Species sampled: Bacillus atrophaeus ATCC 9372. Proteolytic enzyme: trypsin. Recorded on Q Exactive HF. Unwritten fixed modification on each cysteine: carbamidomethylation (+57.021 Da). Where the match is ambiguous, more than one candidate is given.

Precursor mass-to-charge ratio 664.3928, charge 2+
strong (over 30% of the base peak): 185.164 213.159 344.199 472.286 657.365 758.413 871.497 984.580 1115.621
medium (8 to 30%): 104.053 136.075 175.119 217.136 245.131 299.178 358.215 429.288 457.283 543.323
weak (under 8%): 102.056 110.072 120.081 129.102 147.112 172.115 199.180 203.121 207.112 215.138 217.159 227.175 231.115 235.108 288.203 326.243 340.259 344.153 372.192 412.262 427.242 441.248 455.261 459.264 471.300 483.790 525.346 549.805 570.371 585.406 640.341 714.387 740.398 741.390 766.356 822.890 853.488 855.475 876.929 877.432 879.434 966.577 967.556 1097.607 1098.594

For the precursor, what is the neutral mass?
The value is 1326.771 Da, the product of (m/z − 1.00728) and 2.

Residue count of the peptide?
12 residues.

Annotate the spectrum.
{"y1": 175.119, "y2": 288.203, "y4": 472.286, "y5": 543.323, "y6": 657.365, "y7": 758.413, "y8": 871.497, "y9": 984.580, "y10": 1115.621, "b2": 213.159, "b3": 344.199, "b4": 457.283, "b5": 570.371, "y4-NH3": 455.261, "y6-NH3": 640.341, "y7-H2O": 740.398, "y7-NH3": 741.390, "y8-H2O": 853.488, "y8-H2O^2+": 427.242, "y9-H2O": 966.577, "y9-NH3": 967.556, "y9-H2O^2+": 483.790, "y10-H2O": 1097.607, "y10-NH3": 1098.594, "y10-NH3^2+": 549.805, "a2": 185.164, "a4": 429.288, "internal LL-CO": 199.180, "internal VM-CO": 203.121, "internal LT": 215.138, "internal ML-CO": 217.136, "internal LL": 227.175, "internal VM": 231.115, "internal ML": 245.131, "internal MLL": 358.215, "internal MLLT": 459.264, "imm(M)": 104.053}

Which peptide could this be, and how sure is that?
LVMLLTNAPSIR, 99%

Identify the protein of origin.
Lysine--tRNA ligase (lysS, A0ABN3ZEX4), residues 477 to 488.